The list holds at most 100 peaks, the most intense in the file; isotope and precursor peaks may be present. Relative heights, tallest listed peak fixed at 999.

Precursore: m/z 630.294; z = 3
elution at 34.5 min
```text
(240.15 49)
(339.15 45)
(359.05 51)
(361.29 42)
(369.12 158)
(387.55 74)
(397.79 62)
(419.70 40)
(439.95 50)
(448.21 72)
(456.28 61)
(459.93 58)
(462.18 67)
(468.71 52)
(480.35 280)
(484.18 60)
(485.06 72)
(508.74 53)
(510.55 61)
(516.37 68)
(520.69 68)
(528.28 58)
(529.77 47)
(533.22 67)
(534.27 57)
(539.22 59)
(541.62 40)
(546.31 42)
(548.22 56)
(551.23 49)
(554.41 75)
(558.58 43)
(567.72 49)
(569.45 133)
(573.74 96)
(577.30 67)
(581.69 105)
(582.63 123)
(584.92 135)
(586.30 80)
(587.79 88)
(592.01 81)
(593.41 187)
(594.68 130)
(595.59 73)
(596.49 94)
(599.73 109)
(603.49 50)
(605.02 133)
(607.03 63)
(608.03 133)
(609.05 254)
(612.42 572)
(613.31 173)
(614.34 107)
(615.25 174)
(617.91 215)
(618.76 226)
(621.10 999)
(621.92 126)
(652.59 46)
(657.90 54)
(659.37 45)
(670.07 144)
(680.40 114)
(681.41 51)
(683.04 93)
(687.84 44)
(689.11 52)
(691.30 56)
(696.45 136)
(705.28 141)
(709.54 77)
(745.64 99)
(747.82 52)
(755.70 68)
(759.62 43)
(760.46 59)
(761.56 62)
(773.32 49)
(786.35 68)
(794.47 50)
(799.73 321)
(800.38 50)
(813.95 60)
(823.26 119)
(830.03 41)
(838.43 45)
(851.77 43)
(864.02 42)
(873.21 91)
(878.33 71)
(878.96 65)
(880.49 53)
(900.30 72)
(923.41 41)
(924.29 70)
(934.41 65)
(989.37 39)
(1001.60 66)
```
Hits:
* AGYSTAKDEN(+0.98)GNSIYAAR (prob. 90%)
PTMs: deamidation on N10; Molecular formula: C79H121N23O31; Explained intensity: 17%; Bonds covered: 6 of 17; Neutral mass: 1887.860 Da
Labelled peaks:
480.35 → y(4) or b(5)
551.23 → b(6)
587.79 → y(16)^3+
593.41 → y(5)
596.49 → b(12)-H2O^2+
670.07 → y(12)^2+
680.40 → y(6)
681.41 → y(6) M+1
696.45 → b(14)-H2O^2+ or y(13)-H2O^2+
705.28 → y(13)^2+ or b(14)^2+
799.73 → y(15)^2+
923.41 → b(9)

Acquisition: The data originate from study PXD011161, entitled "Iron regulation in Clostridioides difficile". Organism(s): Clostridioides difficile 050-P50-2011. Sample conditions: material: cells (cytoplasmic proteome); genotype: wild type; treatment: low iron; dose: 0.2 µM iron; time: exponential growth phase; medium: Clostridium difficile minimal medium (CDMM). Enzyme used for proteolysis: trypsin. Spectra were acquired by CID fragmentation; the instrument was LTQ Orbitrap Elite. Fragment masses are of low resolution, good to about 0.5 m/z.